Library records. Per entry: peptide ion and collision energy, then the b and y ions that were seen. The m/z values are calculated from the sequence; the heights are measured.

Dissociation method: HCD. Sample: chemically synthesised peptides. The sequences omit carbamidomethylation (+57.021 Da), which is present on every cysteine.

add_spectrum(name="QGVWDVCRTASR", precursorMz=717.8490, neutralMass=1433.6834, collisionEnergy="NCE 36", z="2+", moz=np.array([425.222,175.119,186.087,285.156,434.236,849.436,482.735,1260.579,630.793,653.820,333.188,575.775,625.309,262.151,1150.542,586.262,590.337]), RelativeIntensity=np.array([100.0,57.0,29.0,28.0,15.0,11.0,8.0,8.0,7.0,7.0,4.0,4.0,4.0,3.0,3.0,2.0,2.0]), ann=["y7(2+)","y1","b2","b3","y4","y7","y8(2+)","b11","b11(2+)","y11(2+)","y3","y9(2+)","y10(2+)","y2","y9","b5","y5"])

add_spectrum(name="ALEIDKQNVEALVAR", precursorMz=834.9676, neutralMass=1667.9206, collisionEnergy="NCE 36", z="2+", moz=np.array([185.128,999.558,871.500,1242.680,314.171,1127.653,658.388,529.346,175.119,757.457,1355.764,246.156,345.224,458.309,564.330,1484.807,798.436,542.282,621.844,678.386,427.255,670.377,742.907,799.449,912.479]), RelativeIntensity=np.array([100.0,78.0,69.0,65.0,62.0,47.0,36.0,32.0,24.0,22.0,18.0,14.0,11.0,10.0,10.0,9.0,6.0,5.0,5.0,4.0,3.0,3.0,3.0,3.0,2.0]), ann=["b2","y9","y8","y11","b3","y10","y6","y5","y1","y7","y12","y2","y3","y4","y10(2+)","y13","b7","b5","y11(2+)","y12(2+)","b4","b6","y13(2+)","y14(2+)","b8"])

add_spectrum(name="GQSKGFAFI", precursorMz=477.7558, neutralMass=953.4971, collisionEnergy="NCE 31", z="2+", moz=np.array([132.102,279.170,676.341,769.424,186.087,823.410,605.304,273.119]), RelativeIntensity=np.array([100.0,93.0,89.0,53.0,36.0,23.0,17.0,8.0]), ann=["y1","y2","b7","y7","b2","b8","b6","b3"])

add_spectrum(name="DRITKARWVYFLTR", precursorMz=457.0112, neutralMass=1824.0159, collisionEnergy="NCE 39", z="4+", moz=np.array([389.251,421.254,536.319,276.167,175.119,563.828,514.293,645.359,272.135,606.338,699.382,385.219,486.267,670.385,614.362,718.893,343.203,268.663,376.221,984.530,195.129,243.637,570.819,720.909]), RelativeIntensity=np.array([100.0,77.0,73.0,62.0,55.0,34.0,29.0,22.0,17.0,13.0,12.0,8.0,8.0,5.0,4.0,4.0,3.0,2.0,2.0,2.0,1.0,1.0,1.0,1.0]), ann=["y3","b7(2+)","y4","y2","y1","b9(2+)","b8(2+)","b10(2+)","b2","y9(2+)","y5","b3","b4","y10(2+)","b5","b11(2+)","b6(2+)","y4(2+)","b9(3+)","y7","y3(2+)","b4(2+)","y8(2+)","y11(2+)"])

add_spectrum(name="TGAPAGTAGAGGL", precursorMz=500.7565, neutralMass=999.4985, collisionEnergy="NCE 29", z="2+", moz=np.array([132.102,189.123,246.145,159.076,445.241,317.182,230.114,771.400,398.203,374.203,869.411,327.166,556.273,455.225,684.331,603.310,755.368,812.390,627.310,546.288]), RelativeIntensity=np.array([100.0,73.0,50.0,46.0,45.0,41.0,34.0,34.0,26.0,21.0,16.0,15.0,14.0,13.0,13.0,11.0,11.0,10.0,5.0,4.0]), ann=["y1","y2","y3","b2","y6","y4","b3","y10","b5","y5","b12","b4","b7","b6","b9","y8","b10","b11","b8","y7"])

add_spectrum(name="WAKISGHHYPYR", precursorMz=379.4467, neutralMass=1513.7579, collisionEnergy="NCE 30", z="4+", moz=np.array([435.235,598.298,508.738,565.281,735.357,175.119,368.182,436.712,338.182,218.121,465.222,780.415,419.888,443.567,459.241,929.438,1016.470]), RelativeIntensity=np.array([100.0,50.0,43.0,39.0,38.0,37.0,24.0,16.0,14.0,10.0,10.0,7.0,4.0,2.0,2.0,1.0,1.0]), ann=["y3","y4","y8(2+)","y9(2+)","y5","y1","y5(2+)","y6(2+)","y2","y3(2+)","y7(2+)","b7","y10(3+)","y11(3+)","b8(2+)","y7","y8"])

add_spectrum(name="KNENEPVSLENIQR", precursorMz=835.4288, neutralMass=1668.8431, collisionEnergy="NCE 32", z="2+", moz=np.array([1055.584,859.463,1184.627,1298.670,1427.713,1541.755,615.273,530.305,175.119,659.347,372.188,772.431,958.532,243.145,303.178,811.394,416.262,771.381,898.427,1140.553]), RelativeIntensity=np.array([100.0,21.0,15.0,14.0,14.0,14.0,12.0,9.0,8.0,8.0,7.0,7.0,7.0,5.0,4.0,3.0,2.0,2.0,1.0,1.0]), ann=["y9","y7","y10","y11","y12","y13","b5","y4","y1","y5","b3","y6","y8","b2","y2","b7","y3","y13(2+)","b8","b10"])

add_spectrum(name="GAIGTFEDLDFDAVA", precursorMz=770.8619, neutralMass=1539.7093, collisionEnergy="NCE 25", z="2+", moz=np.array([1352.600,1281.563,189.123,1019.468,400.219,242.150,676.330,904.441,791.357,1166.536,299.171,547.287,260.160,129.066]), RelativeIntensity=np.array([100.0,77.0,65.0,54.0,30.0,23.0,23.0,23.0,18.0,18.0,11.0,11.0,5.0,4.0]), ann=["b13","b12","y2","b10","b5","b3","b7","b9","b8","b11","b4","b6","y3","b2"])

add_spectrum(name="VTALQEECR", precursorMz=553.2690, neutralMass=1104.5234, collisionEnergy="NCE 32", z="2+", moz=np.array([905.415,721.293,834.377,593.235,201.123,1006.462,335.150,464.192,272.160,417.692,175.119,361.150,385.245,503.735,453.211,513.303]), RelativeIntensity=np.array([100.0,93.0,56.0,54.0,33.0,28.0,18.0,18.0,12.0,11.0,8.0,6.0,5.0,4.0,2.0,1.0]), ann=["y7","y5","y6","y4","b2","y8","y2","y3","b3","y6(2+)","y1","y5(2+)","b4","y8(2+)","y7(2+)","b5"])

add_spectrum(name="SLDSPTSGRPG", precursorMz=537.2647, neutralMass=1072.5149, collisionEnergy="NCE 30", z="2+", moz=np.array([671.347,873.406,201.123,758.379,336.177,316.150,574.294,403.182,473.247,379.693,386.215,173.092,901.437]), RelativeIntensity=np.array([100.0,81.0,51.0,41.0,37.0,34.0,16.0,15.0,14.0,10.0,9.0,8.0,4.0]), ann=["y7","y9","b2","y8","y7(2+)","b3","y6","b4","y5","y8(2+)","y4","y2","b9"])